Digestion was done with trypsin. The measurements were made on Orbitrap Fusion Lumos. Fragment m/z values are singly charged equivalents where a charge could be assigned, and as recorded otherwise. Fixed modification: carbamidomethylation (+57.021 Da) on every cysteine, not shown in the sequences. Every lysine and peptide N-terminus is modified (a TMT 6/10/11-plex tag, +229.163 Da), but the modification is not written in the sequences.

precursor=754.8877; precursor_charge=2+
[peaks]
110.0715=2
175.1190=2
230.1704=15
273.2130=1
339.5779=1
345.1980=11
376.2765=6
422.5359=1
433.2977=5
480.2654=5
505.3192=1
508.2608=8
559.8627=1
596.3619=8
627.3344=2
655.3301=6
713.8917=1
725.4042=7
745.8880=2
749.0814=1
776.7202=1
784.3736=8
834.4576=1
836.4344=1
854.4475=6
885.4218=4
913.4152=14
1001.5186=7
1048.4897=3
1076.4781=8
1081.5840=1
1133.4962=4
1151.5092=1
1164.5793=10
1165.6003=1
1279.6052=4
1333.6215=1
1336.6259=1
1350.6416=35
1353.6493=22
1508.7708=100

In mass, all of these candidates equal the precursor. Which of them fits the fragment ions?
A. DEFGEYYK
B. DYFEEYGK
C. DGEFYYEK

DYFEEYGK, option B. Counting the matched b and y ions gives 4 for A, 14 for B and 5 for C.

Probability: 0.99
Labelled peaks: [(1508.7708, "p"), (230.1704, "tag ion"), (913.4152, "b(5)"), (345.1980, "b(1)"), (1164.5793, "y(7)"), (1076.4781, "b(6)"), (784.3736, "b(4)"), (508.2608, "b(2)"), (596.3619, "y(3)"), (725.4042, "y(4)"), (1001.5186, "y(6)"), (854.4475, "y(5)"), (376.2765, "y(1)"), (655.3301, "b(3)"), (433.2977, "y(2)"), (480.2654, "a(2)"), (885.4218, "a(5)"), (1133.4962, "b(7)"), (1048.4897, "a(6)"), (627.3344, "a(3)"), (745.8880, "p-H2O(2+)"), (836.4344, "y(5)-H2O")]